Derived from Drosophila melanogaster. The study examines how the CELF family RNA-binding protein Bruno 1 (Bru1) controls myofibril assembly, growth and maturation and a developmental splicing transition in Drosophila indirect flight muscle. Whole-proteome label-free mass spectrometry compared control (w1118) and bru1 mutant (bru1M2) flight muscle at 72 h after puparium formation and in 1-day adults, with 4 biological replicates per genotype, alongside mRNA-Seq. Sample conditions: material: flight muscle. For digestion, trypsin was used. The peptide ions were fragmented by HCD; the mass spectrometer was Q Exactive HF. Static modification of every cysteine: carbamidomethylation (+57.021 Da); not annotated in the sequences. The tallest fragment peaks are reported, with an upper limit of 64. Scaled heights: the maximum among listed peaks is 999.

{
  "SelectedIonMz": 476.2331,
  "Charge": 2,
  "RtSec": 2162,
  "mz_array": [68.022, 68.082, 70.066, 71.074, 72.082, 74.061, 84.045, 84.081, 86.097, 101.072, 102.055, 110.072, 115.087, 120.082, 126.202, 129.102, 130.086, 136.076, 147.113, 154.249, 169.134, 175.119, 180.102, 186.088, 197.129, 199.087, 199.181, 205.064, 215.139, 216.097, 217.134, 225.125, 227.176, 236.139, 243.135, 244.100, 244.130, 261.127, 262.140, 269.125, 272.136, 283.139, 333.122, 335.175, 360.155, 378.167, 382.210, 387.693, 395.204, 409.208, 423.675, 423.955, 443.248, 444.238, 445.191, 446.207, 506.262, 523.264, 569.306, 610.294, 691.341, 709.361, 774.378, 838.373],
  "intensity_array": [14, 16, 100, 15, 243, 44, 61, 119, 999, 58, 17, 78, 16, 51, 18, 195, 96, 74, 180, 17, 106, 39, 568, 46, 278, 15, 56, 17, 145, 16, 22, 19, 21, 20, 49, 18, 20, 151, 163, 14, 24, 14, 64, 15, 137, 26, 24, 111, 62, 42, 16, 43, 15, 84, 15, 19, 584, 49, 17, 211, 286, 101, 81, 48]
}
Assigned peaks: 86.097 [imm L/I], 506.262 [y4+], 691.341 [y6+], 197.129 [b2-CH4SO+], 129.102 [y1-H2O+], 147.113 [y1+], 262.140 [y2+], 261.127 [b2+], 360.155 [internal PFD], 84.081 [imm K-NH3], 70.066 [imm P], 130.086 [y1-NH3+], 444.238 [precursor-CH4SO++], 774.378 [y7-CH4SO+], 333.122 [internal M[Oxidation]GQ], 84.045 [imm Q-NH3], 101.072 [imm Q], 120.082 [imm F], 838.373 [y7+], 186.088 [internal GQ], 409.208 [y3+], 382.210 [b4-CH4SO+], 244.130 [y2-H2O+], 446.207 [b4+], 205.064 [internal M[Oxidation]G], 283.139 [internal GQP]
Top candidate: LM[Oxidation]GQPFDK 0.99
Precursor mass error: -1.6 ppm; Cleavages seen: 6 of 7; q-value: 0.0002; Protein match: Troponin C, isoform 3 (TpnC73F, P47949); Location: 42-49; Observed mass: 950.452 Da